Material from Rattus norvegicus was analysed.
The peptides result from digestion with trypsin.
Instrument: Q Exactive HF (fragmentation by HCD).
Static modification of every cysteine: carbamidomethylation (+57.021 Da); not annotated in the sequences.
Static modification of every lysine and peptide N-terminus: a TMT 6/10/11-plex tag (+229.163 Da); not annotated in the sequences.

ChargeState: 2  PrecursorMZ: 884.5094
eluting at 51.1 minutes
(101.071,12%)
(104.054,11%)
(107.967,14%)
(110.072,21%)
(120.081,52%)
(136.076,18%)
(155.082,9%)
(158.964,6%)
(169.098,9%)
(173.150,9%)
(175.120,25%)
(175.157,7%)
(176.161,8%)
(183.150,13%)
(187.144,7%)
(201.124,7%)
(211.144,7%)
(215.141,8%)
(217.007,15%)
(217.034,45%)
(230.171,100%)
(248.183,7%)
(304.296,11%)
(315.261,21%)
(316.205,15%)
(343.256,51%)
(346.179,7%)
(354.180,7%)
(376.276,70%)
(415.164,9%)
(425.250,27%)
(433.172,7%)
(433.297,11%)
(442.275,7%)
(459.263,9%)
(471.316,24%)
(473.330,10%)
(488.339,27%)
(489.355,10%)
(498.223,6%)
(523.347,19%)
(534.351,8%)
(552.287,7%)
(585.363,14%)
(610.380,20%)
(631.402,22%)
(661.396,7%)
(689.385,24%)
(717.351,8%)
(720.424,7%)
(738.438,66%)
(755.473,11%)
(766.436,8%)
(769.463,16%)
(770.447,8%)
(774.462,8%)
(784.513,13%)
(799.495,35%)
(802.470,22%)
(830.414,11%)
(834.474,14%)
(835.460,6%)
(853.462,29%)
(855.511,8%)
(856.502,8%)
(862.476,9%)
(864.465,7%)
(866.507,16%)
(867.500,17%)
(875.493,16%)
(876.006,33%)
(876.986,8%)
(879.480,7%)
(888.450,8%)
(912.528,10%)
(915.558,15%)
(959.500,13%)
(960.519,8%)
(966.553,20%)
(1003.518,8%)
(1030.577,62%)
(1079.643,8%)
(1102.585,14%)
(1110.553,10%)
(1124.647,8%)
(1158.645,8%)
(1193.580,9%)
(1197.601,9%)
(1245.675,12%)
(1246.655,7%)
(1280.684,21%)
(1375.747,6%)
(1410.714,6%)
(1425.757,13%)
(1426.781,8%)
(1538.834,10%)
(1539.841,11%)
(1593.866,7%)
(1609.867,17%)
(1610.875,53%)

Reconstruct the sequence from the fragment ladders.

The neutral mass calculated from the precursor m/z 884.5094 and charge 2+ is 1767.004 Da.

y-ion series, C-terminus onward, starting at 19.018 (water plus a proton):
y1 376.276: +357.258 = K(+229.16)
y2 523.347: +147.071 = F
y3 610.380: +87.033 = S
y4 738.438: +128.058 = Q
y5 853.462: +115.024 = D
y6 966.553: +113.091 = L/I
y7 1079.643: +113.090 = L/I
y9 1425.757: +346.114 = a gap that could be C(+57.02) + W
What remains between the final y ion and the whole peptide (MH+)? 342.25 = L/I with the terminal +229.16

Reading the b ions from the N-terminus, with a proton (1.007) as the start:
b1 343.256: +342.249 = L/I with the terminal +229.16
b2 471.316: +128.060 = Q
b(n) 689.385: +218.069 = a gap that could be A + M(+15.99), or M + S
b(n) 802.470: +113.085 = L/I
b(n) 915.558: +113.088 = L/I
b(n) 1030.577: +115.019 = D
b(n) 1158.645: +128.068 = Q
b(n) 1245.675: +87.030 = S
From the final b ion to the full peptide (MH+, water subtracted): 504.33 = a gap that could be F + K(+229.16)

What the steps support is LQ(218.069 Da)LLDQSFK; they leave the rest open. Read L as L or I.

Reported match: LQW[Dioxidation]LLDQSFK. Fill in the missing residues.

W[Dioxidation] weighs 218.069, for the gap of 218.069.
The whole peptide comes to 1766.997 Da, against 1767.004 measured.

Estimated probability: 90%
Identified fragments:
230.17  tag ion
376.28  y1
738.44  y4
1030.58  b6
120.08  imm F
343.26  b1
876.01  precursor-NH3++
853.46  y5
471.32  b2
689.39  b3
802.47  b4
1280.68  y8-NH3
315.26  a1
610.38  y3
966.55  y6
523.35  y2
915.56  b5
1425.76  y9
1245.68  b8
101.07  imm Q
1079.64  y7
1158.65  b7
720.42  y4-H2O
661.40  a3
835.46  y5-H2O